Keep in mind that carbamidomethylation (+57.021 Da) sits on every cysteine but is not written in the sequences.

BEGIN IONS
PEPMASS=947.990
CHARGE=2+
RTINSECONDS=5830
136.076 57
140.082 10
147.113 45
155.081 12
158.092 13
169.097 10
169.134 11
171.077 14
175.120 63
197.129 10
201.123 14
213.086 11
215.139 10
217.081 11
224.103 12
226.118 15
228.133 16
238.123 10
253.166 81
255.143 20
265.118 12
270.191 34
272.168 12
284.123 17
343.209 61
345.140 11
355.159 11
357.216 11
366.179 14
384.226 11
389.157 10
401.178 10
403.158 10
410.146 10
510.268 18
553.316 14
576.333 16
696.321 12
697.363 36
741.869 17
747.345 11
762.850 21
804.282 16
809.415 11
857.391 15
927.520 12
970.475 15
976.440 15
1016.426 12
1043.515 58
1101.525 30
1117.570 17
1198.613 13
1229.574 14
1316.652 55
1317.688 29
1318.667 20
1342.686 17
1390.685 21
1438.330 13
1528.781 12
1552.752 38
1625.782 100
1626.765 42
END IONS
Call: IRPGELQMLCPQEAPR - 0.99
Modified residues: only the fixed ones
Chemical formula: C80H135N25O24S2
Monoisotopic mass: 1893.9553 Da
From protein: Epidermal growth factor receptor kinase substrate 8-like protein 3 (EPS8L3, Q8TE67)
Organism: Homo sapiens
Assigned peaks: 155.081 internal PG | 158.092 y1-17 | 169.097 internal AP | 175.120 y1 | 226.118 internal PQ | 253.166 b2-17 | 255.143 y2-17 | 270.191 b2 | 272.168 y2 | 284.123 internal PGE | 343.209 y3 | 355.159 internal PQE | 553.316 b5 | 697.363 y6 | 857.391 y7 | 970.475 y8 | 1101.525 y9 | 1198.613 b10 | 1229.574 y10 | 1342.686 y11 | 1552.752 b13 | 1625.782 y14

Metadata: In terms of species, the sample is from Homo sapiens. Sample conditions: material: colon mucosa biopsy (sigmoid); clinical group: healthy control; method: nanoLC C18, Q Exactive Plus, positive DDA, label-free. The proteins had been digested by trypsin. Fragmentation used: HCD.